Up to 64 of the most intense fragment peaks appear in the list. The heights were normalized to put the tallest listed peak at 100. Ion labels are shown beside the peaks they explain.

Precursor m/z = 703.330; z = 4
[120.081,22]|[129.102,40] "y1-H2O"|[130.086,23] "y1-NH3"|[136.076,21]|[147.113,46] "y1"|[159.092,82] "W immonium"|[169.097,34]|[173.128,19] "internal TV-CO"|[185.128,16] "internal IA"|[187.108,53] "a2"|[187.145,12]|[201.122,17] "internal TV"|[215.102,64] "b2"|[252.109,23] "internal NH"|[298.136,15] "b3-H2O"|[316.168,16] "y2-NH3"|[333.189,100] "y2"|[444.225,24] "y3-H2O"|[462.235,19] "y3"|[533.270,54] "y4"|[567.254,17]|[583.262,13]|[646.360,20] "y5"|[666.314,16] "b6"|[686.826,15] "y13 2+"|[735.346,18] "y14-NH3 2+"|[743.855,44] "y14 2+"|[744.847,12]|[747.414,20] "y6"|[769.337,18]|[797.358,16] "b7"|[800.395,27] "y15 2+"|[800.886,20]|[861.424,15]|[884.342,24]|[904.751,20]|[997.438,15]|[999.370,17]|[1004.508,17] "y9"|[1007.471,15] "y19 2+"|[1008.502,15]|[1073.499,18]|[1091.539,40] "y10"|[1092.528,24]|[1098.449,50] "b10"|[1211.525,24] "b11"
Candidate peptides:
- VDTVNHMADDLINSGHSDAATIAEWK, very strong, 99%
Elemental formula: C119H184N34O43S
Theoretical neutral mass: 2809.2977 Da
Cleavages seen: 15 of 25
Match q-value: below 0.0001
Protein match: Spectrin beta chain (Sptbn1, A6JQC5)
Location: 1755-1780
Protein's organism: Rattus norvegicus
Order not fixed by the main ion series: V1-D2, T3-H6, A8-D10, S14-H16, D18-A20

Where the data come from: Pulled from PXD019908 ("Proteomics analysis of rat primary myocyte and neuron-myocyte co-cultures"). Material from Rattus norvegicus was analysed. Digestion protease: trypsin. The mass spectrometer used for acquisition was Q Exactive.